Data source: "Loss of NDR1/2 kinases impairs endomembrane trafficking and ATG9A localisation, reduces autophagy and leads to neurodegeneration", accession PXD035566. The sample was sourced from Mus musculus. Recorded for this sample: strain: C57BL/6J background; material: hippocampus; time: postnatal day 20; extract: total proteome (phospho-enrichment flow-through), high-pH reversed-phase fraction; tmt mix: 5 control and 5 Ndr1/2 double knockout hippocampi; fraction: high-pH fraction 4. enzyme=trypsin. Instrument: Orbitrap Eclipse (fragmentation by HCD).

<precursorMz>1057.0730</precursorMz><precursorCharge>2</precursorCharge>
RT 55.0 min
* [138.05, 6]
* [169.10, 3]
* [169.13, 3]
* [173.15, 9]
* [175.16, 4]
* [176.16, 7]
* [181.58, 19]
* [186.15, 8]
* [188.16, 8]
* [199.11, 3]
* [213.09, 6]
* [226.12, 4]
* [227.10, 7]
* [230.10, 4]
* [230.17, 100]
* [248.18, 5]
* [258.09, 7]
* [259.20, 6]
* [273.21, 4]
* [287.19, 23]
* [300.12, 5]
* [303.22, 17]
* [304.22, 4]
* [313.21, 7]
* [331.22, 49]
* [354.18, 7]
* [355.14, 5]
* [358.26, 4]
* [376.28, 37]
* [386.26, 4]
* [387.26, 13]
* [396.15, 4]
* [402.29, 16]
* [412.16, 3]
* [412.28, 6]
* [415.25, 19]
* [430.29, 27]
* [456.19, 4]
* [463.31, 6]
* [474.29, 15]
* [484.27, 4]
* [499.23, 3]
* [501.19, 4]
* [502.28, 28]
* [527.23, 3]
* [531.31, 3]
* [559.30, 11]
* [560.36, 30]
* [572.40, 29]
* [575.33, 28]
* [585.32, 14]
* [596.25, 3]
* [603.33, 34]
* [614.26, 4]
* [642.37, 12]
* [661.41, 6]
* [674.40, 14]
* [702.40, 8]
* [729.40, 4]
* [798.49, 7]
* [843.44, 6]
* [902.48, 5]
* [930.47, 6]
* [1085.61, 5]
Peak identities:
y1 376.28
y3 572.40
y5 798.49
b1 287.19
b2 415.25
b3 502.28
b4 603.33
b5 702.40
y1-18 358.26
b3-18 484.27
b4-18 585.32
a1 259.20
a2 387.26
a3 474.29
a4 575.33
a5 674.40
internal-PPC[+57.0215] 355.14
internal-PPC[+57.0215]T 456.19
internal-PPC[+57.0215]TA 527.23
internal-PPC[+57.0215]TAS 614.26
cleaved tag 230.17
Call: [+229.1629]-GQSTVPPC[+57.0215]TASPEPVK[+229.1629] - 99%
Modifications: a TMT 6/10/11-plex tag on the N-terminus, carbamidomethylation on C8 and a TMT 6/10/11-plex tag on K16; Formula: C86[13C]8H155N21[15N]2O29S; Error: +1.1 ppm; Bonds covered: 8 of 15; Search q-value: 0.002; From protein: Microtubule-associated protein 4 (Map4, P27546); Location: 588-603